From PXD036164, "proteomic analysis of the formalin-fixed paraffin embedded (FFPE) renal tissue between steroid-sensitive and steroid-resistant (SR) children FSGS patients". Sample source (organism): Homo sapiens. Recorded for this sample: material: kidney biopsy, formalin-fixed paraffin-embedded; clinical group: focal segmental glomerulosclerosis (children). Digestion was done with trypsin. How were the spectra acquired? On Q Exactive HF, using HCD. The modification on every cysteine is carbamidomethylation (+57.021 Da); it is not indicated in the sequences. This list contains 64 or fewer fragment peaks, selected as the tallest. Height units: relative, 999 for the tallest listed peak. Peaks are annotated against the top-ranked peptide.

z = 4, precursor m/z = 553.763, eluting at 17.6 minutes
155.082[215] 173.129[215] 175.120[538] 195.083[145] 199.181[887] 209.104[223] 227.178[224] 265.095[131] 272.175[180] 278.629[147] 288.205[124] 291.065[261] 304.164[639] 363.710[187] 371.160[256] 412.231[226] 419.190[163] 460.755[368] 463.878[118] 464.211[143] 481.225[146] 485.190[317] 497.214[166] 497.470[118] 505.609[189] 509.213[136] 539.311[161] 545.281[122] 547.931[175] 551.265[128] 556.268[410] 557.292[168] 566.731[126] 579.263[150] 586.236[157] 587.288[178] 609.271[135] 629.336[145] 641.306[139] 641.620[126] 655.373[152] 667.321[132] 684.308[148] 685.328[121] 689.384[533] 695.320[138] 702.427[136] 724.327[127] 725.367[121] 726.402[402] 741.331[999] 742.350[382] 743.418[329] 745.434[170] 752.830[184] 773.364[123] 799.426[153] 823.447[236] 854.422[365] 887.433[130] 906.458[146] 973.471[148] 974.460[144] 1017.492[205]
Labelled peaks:
- y1 +R, 175.120
- y2 +E, 304.164
- y3 +D, 419.190
- y4++ +H, 278.629
- y5 +Q, 684.308
- y6 +G, 741.331
- y7 +I, 854.422
- y8 +Y, 1017.492
- y17++++, 497.214
- b2 +II, 227.178
- a2, 199.181
- y17++++ isotope, 497.470
Best hit: IIP[Oxidation]GTDAHMNEYIGQHDER
How sure: 0.75
Other possibilities: IIPGTDAHM[Oxidation]NEYIGQHDER 0.25
Protein match: Xaa-Pro aminopeptidase 2 (XPNPEP2, O43895); Location: 70-88; Species: Homo sapiens